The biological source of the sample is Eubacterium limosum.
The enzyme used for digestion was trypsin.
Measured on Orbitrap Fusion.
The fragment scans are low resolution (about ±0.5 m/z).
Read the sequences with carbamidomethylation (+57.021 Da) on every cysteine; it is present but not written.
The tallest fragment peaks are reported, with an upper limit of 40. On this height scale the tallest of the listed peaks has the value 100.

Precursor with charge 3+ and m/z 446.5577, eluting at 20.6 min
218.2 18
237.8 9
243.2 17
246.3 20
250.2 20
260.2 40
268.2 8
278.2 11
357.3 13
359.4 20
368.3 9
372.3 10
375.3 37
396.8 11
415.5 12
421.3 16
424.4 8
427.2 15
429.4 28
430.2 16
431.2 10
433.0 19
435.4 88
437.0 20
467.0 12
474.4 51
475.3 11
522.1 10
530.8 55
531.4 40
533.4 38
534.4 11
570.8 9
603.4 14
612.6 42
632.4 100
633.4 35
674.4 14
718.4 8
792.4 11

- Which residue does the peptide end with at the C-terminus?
  That is lysine (K).

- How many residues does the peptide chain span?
  11 residues in total.

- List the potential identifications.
  NYKVDDEVEVK [0.99]

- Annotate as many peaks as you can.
  530.8 [y9²⁺], 474.4 [y4], 612.6 [y10²⁺], 260.2 [b2-H2O], 375.3 [y3], 246.3 [y2], 250.2 [a2], 433.0 [b7²⁺], 603.4 [y5], 357.3 [y3-H2O], 467.0 [y8²⁺], 475.3 [y4 isotope], 278.2 [b2], 237.8 [y4²⁺], 368.3 [b6²⁺], 718.4 [y6]

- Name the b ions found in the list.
  b2, b6 and b7.